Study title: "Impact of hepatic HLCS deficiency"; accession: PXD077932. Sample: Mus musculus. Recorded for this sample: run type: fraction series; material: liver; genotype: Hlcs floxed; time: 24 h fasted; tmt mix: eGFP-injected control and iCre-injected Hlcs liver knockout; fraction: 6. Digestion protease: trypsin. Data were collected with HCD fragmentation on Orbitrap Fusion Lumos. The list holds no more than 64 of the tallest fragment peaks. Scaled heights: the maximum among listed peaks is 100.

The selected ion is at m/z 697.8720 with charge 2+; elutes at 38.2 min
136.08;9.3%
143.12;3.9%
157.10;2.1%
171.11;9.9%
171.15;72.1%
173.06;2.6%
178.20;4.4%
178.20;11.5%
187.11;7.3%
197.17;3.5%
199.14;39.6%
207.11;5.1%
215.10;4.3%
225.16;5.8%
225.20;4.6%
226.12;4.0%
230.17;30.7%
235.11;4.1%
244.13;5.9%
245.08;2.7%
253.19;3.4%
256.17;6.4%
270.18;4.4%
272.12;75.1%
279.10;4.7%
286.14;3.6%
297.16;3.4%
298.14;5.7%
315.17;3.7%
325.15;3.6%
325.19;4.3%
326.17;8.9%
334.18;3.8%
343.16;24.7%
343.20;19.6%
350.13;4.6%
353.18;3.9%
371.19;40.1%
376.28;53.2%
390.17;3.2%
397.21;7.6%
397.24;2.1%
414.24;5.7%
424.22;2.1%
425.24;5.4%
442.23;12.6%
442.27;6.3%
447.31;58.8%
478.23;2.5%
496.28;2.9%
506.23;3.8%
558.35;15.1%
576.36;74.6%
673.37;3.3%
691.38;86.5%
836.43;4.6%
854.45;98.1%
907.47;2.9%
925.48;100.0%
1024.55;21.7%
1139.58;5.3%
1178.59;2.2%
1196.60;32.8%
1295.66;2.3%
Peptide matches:
#1 VVGDVAYDEAK[TMT6plex]	0.99
Mods: a TMT 6/10/11-plex tag on K11 | Formula: C59[13C]4H100N13[15N]O21 | Share of listed intensity explained: 88% | Protein match: C-1-tetrahydrofolate synthase, cytoplasmic (Mthfd1, Q922D8) | Residues whose order the peaks leave open: none
Explained peaks:
136.08;9.3% "Imm-Y"
143.12;3.9% "internal-VA-CO"
157.10;2.1% "internal-VG"
171.11;9.9% "internal-VA"
171.15;72.1% "a2"
173.06;2.6% "internal-GD"
178.20;4.4% "?"
178.20;11.5% "?"
187.11;7.3% "internal-DV-CO"
197.17;3.5% "?"
199.14;39.6% "b2"
207.11;5.1% "internal-AY-CO"
215.10;4.3% "internal-DV"
225.16;5.8% "?"
225.20;4.6% "?"
226.12;4.0% "?"
230.17;30.7% "whole tag"
235.11;4.1% "internal-AY"
244.13;5.9% "?"
245.08;2.7% "internal-DE"
253.19;3.4% "?"
256.17;6.4% "b3"
270.18;4.4% "?"
272.12;75.1% "internal-VGD"
279.10;4.7% "internal-YD"
286.14;3.6% "internal-DVA"
297.16;3.4% "?"
298.14;5.7% "?"
315.17;3.7% "?"
325.15;3.6% "?"
325.19;4.3% "?"
326.17;8.9% "?"
334.18;3.8% "internal-VAY"
343.16;24.7% "internal-GDVA"
343.20;19.6% "a4"
350.13;4.6% "internal-AYD"
353.18;3.9% "b4-H2O"
371.19;40.1% "b4"
376.28;53.2% "y1"
390.17;3.2% "?"
397.21;7.6% "?"
397.24;2.1% "?"
414.24;5.7% "?"
424.22;2.1% "?"
425.24;5.4% "?"
442.23;12.6% "?"
442.27;6.3% "?"
447.31;58.8% "y2"
478.23;2.5% "?"
496.28;2.9% "?"
506.23;3.8% "?"
558.35;15.1% "y3-H2O"
576.36;74.6% "y3"
673.37;3.3% "y4-H2O"
691.38;86.5% "y4"
836.43;4.6% "y5-H2O"
854.45;98.1% "y5"
907.47;2.9% "y6-H2O"
925.48;100.0% "y6"
1024.55;21.7% "y7"
1139.58;5.3% "y8"
1178.59;2.2% "y9-H2O"
1196.60;32.8% "y9"
1295.66;2.3% "y10"